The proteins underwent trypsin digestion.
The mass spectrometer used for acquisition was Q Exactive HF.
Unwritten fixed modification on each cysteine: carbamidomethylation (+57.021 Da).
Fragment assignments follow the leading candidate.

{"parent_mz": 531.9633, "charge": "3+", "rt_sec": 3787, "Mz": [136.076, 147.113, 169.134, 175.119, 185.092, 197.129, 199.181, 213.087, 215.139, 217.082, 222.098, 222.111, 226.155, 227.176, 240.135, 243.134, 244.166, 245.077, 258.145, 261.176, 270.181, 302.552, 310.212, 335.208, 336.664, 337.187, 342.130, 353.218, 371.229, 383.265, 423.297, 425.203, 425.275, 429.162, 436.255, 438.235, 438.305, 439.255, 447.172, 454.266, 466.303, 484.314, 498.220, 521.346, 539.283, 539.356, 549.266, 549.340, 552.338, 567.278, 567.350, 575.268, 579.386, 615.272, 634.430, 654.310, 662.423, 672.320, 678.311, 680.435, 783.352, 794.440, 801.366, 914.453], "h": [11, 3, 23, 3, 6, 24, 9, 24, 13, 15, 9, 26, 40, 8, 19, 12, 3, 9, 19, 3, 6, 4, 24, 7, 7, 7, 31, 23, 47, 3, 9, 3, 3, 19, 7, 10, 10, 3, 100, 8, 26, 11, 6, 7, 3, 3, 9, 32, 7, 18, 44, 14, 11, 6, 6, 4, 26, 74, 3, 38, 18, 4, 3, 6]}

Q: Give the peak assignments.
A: y4 at 447.172; y5 at 575.268; y6 at 672.320; y6++ at 336.664; y7 at 801.366; y8 at 914.453; b2 at 258.145; b3 at 371.229; b5 at 567.350; b6 at 680.435; y2-H2O at 217.082; y4-H2O at 429.162; y6-H2O at 654.310; y7-H2O at 783.352; b2-H2O at 240.135; b3-H2O at 353.218; b5-H2O at 549.340; b6-H2O at 662.423; a5 at 539.356; int. PV-CO at 169.134; int. PD-CO at 185.092; int. PV at 197.129; int. IL-CO at 199.181; int. PD at 213.087; int. LE-CO at 215.139; int. PK at 226.155; int. IL at 227.176; int. LE at 243.134; int. DE at 245.077; int. IPV at 310.212; int. PDE at 342.130; int. IPVI at 423.297; int. PKPD at 438.235; int. KIPV at 438.305; int. PVILE at 552.338; int. PKPDE at 567.278

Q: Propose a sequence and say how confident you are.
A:
* EKIPVILEPKPDES, very strong

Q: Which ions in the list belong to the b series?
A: b2, b3, b5 and b6.

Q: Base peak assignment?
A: The ion at m/z 447.172 is y4, corresponding to the last 4 residues (PDES), charge 1+.

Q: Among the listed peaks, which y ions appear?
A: y4, y5, y6, y7 and y8.